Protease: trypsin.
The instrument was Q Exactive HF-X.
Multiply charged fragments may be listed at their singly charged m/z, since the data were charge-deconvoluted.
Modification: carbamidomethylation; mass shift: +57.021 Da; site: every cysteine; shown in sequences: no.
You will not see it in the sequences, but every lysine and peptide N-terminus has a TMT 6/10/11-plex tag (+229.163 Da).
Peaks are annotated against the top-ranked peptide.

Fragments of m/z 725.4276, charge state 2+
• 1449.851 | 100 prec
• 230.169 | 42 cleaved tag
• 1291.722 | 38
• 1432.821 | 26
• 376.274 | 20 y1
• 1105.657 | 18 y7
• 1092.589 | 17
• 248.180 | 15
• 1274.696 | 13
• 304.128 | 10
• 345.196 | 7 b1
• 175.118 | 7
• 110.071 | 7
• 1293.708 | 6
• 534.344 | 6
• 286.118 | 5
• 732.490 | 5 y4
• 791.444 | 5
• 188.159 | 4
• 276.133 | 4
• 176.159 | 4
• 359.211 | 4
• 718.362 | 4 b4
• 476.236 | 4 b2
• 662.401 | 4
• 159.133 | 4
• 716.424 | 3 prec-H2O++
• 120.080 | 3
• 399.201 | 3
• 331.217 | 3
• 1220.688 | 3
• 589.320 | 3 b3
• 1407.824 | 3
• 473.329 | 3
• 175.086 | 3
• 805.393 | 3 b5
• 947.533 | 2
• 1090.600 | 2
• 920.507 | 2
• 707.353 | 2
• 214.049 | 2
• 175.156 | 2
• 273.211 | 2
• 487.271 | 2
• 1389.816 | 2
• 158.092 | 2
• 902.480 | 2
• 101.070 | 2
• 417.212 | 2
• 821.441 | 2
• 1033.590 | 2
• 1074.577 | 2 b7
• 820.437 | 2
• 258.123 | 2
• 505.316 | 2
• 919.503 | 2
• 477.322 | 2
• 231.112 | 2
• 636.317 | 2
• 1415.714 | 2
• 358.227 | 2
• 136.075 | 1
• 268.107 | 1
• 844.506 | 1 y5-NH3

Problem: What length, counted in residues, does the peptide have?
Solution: Length: 8 residues.

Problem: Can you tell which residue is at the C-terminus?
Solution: K (lysine).

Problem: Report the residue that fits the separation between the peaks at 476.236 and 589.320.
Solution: Gap 113.084: leucine or isoleucine (L/I), residue mass 113.084.

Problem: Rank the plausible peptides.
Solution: DMLESIRK
Match confidence: near certain, 99%